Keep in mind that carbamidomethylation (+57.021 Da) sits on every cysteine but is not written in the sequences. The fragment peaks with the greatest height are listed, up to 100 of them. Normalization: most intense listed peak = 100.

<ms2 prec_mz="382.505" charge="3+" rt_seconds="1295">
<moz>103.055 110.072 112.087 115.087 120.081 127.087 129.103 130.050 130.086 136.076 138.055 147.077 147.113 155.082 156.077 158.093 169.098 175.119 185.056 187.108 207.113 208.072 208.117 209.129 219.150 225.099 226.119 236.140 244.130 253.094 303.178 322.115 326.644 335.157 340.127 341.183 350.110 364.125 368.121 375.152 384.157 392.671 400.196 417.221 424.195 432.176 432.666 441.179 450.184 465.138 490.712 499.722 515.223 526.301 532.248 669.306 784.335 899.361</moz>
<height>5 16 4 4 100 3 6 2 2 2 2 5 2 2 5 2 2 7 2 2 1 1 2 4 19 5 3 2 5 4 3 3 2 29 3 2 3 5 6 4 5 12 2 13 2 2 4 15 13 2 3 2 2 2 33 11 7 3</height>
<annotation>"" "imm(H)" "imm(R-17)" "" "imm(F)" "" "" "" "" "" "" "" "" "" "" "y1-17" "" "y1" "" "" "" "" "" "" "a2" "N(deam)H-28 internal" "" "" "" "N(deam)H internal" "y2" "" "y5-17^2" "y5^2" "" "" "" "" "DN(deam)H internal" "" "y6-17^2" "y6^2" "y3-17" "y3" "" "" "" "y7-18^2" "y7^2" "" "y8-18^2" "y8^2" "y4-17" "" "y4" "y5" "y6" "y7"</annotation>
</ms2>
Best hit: FVDN(deam)HDNQR - very strong
Calculated mass: 1144.4897 Da
Matched intensity: 77%
Bonds covered: 8 of 8
Precursor neutral mass: 1144.493 Da

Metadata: Organism: Homo sapiens. Conditions of this sample: material: stimulated saliva; extract: LysC and trypsin digest; method: nano-LC C18 reversed phase, Q Exactive HF, top12 DDA HCD. Fragment ions were generated by HCD.